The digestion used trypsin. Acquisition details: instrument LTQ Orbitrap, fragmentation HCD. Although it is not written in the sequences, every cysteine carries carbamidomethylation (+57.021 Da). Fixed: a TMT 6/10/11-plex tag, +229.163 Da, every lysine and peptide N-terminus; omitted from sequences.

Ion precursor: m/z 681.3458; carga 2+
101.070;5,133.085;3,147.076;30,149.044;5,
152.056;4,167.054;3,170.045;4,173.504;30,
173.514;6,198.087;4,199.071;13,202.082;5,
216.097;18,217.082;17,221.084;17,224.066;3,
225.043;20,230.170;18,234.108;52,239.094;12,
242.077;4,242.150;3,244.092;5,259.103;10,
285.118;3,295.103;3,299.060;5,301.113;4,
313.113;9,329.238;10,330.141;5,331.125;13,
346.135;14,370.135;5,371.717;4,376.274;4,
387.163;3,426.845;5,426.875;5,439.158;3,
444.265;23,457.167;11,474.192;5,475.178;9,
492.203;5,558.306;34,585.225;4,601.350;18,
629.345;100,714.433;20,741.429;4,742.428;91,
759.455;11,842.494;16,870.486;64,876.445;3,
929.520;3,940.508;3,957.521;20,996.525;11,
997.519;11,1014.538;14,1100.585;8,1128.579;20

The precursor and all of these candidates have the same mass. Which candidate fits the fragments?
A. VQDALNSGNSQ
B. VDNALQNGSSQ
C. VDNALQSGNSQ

Best fit: C

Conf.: high, 99%
Peak identities: 101.070: immonium Q; 147.076: y1; 202.082: internal-NS; 216.097: y2-H2O; 217.082: y2-NH3; 230.170: whole tag; 234.108: y2; 242.150: internal-LQ; 259.103: internal-SGN; 301.113: internal-DNA; 329.238: b1; 330.141: y3-H2O; 331.125: y3-NH3; 346.135: internal-SGNS; 387.163: y4-H2O; 444.265: b2; 474.192: y5-H2O; 475.178: y5-NH3; 492.203: y5; 558.306: b3; 601.350: a4; 629.345: b4; 714.433: a5; 742.428: b5; 842.494: a6; 870.486: b6; 929.520: a7; 957.521: b7; 996.525: b8-H2O; 997.519: b8-NH3; 1014.538: b8; 1100.585: a9; 1128.579: b9